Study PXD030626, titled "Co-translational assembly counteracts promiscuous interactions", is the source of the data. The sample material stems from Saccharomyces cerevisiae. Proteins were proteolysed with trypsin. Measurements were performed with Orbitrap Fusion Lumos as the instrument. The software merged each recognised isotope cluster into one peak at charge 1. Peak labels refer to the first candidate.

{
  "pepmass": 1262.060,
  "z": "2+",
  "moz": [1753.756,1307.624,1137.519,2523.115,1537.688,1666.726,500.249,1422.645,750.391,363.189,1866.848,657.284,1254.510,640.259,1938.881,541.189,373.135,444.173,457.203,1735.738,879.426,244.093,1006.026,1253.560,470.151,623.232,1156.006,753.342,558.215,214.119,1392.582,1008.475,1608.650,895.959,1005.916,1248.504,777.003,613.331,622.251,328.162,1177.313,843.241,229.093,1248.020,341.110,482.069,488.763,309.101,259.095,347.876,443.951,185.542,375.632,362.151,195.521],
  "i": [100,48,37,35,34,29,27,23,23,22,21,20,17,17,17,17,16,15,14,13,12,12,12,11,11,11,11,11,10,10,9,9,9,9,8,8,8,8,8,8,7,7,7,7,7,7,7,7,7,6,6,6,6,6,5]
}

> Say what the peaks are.
214.119,b(2)
229.093,internal NN
244.093,internal NE
328.162,b(3)
363.189,y(3)
373.135,internal NEE
444.173,internal NEEA
457.203,b(4)
500.249,y(4)
613.331,y(5)
640.259,b(6)-NH3
657.284,b(6)
750.391,y(6)
753.342,b(7)-NH3
879.426,y(7)
1008.475,y(8)
1137.519,y(9)
1253.560,parent-NH3++
1307.624,y(11)
1422.645,y(12)
1537.688,y(13)
1666.726,y(14)
1735.738,y(15)-H2O
1753.756,y(15)
1866.848,y(16)
2523.115,parent

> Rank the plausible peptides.
VNNEEAISEDDGIEEEHIHSEK (prob. 0.99)

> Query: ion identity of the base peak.
mz=1753.756; ion=y(15); description=the last 15 residues (SEDDGIEEEHIHSEK), charge 1+

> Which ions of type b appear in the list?
b2, b3, b4 and b6.

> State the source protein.
ARF guanine-nucleotide exchange factor 2 (GEA2, P39993), residues 277 to 298.

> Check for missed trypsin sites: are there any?
No missed sites.